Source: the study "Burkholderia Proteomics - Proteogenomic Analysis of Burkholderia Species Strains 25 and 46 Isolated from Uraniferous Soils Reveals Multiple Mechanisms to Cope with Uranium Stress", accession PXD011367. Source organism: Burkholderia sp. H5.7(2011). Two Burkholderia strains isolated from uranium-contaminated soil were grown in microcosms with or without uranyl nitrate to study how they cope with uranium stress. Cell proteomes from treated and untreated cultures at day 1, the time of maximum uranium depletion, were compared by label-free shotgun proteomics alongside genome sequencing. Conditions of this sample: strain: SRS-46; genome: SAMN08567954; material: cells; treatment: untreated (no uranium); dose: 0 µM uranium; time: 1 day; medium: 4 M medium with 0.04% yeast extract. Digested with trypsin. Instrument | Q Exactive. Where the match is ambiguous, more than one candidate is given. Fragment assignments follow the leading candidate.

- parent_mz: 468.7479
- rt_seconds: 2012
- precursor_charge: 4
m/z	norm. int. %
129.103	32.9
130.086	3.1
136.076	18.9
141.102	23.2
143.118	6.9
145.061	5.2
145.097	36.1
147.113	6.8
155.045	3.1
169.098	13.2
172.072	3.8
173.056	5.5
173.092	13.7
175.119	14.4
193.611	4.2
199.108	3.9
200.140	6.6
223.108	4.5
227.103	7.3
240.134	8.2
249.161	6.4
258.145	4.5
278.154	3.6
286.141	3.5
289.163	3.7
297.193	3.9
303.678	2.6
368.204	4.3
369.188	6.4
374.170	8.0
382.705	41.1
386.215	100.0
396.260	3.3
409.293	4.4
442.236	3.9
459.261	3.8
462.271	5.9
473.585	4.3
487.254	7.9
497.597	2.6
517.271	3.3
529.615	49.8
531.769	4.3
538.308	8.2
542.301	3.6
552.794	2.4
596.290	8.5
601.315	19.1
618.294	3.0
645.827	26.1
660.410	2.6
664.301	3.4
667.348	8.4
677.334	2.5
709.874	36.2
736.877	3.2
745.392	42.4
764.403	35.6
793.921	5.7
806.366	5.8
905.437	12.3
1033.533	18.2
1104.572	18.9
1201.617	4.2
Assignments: imm Y (136.076), int PA-CO (141.102), a_2 (145.061), b_2-H2O (155.045), int PA (169.098), b_2 (173.056), y_1 (175.119), y_3++ (193.611), int AK (200.140), a_3 (258.145), b_3 (286.141), y_2 (289.163), int PAK (297.193), y_3-H2O (368.204), y_3-NH3 (369.188), y_3 (386.215), int PAKV (396.260), y_11+++ (473.585), y_13+++ (529.615), y_8++ (531.769), y_9++ (596.290), y_10++ (645.827), y_5 (664.301), y_11++ (709.874), y_12-NH3++ (736.877), y_12++ (745.392), y_13++ (793.921)
Best candidate: DGIPAKVERLEYDPNR [99%]
Modifications: none | Cleavages seen: 11 of 15 | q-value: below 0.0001 | Precursor neutral mass: 1870.962 Da